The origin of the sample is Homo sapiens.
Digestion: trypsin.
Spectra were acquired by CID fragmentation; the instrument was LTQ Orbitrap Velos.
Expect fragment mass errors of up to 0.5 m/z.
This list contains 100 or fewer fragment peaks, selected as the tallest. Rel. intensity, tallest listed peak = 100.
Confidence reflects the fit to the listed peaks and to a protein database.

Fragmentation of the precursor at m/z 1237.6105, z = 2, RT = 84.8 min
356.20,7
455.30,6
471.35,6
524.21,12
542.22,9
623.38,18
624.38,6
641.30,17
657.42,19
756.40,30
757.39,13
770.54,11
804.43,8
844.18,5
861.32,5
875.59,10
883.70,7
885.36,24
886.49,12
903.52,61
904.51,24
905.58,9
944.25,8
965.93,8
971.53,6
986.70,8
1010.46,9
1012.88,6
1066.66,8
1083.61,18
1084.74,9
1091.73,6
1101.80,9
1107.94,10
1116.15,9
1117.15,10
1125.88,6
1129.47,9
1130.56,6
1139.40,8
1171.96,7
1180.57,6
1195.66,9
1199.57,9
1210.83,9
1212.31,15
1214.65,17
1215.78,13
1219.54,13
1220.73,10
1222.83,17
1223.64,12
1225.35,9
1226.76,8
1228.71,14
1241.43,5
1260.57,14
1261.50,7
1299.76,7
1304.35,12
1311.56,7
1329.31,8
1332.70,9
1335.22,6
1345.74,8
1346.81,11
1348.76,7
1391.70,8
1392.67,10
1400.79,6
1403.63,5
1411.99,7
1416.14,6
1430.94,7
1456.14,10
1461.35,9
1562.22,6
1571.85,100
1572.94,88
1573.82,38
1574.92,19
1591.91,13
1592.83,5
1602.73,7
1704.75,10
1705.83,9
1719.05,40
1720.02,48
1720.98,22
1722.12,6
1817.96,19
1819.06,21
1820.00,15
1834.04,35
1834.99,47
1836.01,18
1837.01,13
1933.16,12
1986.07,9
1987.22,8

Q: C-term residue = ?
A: Lysine, i.e. K.

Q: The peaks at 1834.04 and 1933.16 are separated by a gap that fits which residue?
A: Delta = 99.12; match: valine (V) (residue mass 99.07).

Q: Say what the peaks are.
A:
mz,ion
471.35,y4
657.42,y6 +SV
770.54,y7 +I
883.70,y8 +I
1012.88,y9 +E
1083.61,y10 +A
1214.65,y11 +M
1345.74,y12 +M
1571.85,y14 +PE
1719.05,y15 +F
1834.04,y16 +D
1933.16,y17 +V
1010.46,y18 2+ +S
1125.88,y20 2+ +MV
356.20,b3 +SHM
455.30,b4 +V
542.22,b5 +S
641.30,b6 +V
756.40,b7 +D
903.52,b8 +F
1129.47,b10 +PE
1260.57,b11 +M
1391.70,b12 +M
1591.91,b14 +AE
1704.75,b15 +I
1817.96,b16 +I
1116.15,b20 2+
524.21,b5-H2O
623.38,b6-H2O
885.36,b8-H2O
1986.07,b18-H2O
875.59,a8
1066.66,y10-NH3 or b19 2+
1228.71,parent-H2O 2+
624.38,b6-H2O 13C
757.39,b7 13C
886.49,b8-H2O 13C
904.51,b8 13C
1084.74,y10 13C
1130.56,b10 13C
1215.78,y11 13C
1261.50,b11 13C
1572.94,y14 13C
1592.83,b14 13C
1705.83,b15 13C
1720.02,y15 13C
1819.06,b16 13C
1834.99,y16 13C
1987.22,b18-H2O 13C

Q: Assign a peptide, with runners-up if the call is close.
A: SHMVSVDFPEMMAEIISVQVPK
Confidence: 99%

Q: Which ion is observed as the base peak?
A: The peak at m/z 1571.85 is y14: the last 14 residues (PEMMAEIISVQVPK), charge 1+.